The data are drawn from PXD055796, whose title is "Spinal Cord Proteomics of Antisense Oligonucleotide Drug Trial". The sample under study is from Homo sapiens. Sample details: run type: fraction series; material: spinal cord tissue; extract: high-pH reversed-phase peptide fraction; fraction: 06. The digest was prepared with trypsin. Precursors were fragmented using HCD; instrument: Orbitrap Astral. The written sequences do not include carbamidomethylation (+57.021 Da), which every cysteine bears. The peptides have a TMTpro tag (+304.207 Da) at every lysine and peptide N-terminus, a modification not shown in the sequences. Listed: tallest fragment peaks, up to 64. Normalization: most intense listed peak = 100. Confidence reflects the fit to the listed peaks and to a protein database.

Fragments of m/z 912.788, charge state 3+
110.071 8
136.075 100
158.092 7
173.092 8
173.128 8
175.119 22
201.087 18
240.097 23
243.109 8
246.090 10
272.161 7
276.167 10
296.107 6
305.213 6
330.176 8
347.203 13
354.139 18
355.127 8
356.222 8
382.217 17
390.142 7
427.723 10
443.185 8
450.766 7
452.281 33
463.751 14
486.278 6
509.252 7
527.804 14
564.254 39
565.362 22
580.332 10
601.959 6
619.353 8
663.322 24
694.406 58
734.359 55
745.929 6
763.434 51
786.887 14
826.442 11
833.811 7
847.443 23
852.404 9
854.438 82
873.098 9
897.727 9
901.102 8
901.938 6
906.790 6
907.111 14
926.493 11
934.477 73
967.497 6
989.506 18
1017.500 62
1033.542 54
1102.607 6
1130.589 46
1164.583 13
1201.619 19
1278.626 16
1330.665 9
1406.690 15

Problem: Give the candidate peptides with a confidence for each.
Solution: FIECYIAEQNMVSIAVGCATR (99%)

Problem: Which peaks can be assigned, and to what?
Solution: y1 +R (175.12), y2 +T (276.17), y3 +A (347.20), y5 +GC (564.25), y6 +V (663.32), y7 +A (734.36), y8 +I (847.44), y9 +S (934.48), y10 +V (1033.54), y11 +M (1164.58), y12 +N (1278.63), y13 +Q (1406.69), b1 +F (452.28), b2 +I (565.36), b3 +E (694.41), b4 +C (854.44), b5 +Y (1017.50), b6 +I (1130.59), b7 +A (1201.62), b8 +E (1330.67), y1-NH3 (158.09), y3-NH3 (330.18), a4 (826.44), a5 (989.51), precursor-NH3+++ (907.11), internal AT (173.09), internal AE (201.09), internal QN (243.11), internal NM (246.09), internal SIA (272.16), internal GCAT (390.14), internal AEQN (443.19), immonium Y (136.08), intact tag (305.21)

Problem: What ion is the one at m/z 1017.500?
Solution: m/z 1017.500 is b5: the first 5 residues (FIECY), charge 1+.

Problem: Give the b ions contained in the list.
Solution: b1, b2, b3, b4, b5, b6, b7 and b8.

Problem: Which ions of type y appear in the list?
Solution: y1, y2, y3, y5, y6, y7, y8, y9, y10, y11, y12 and y13.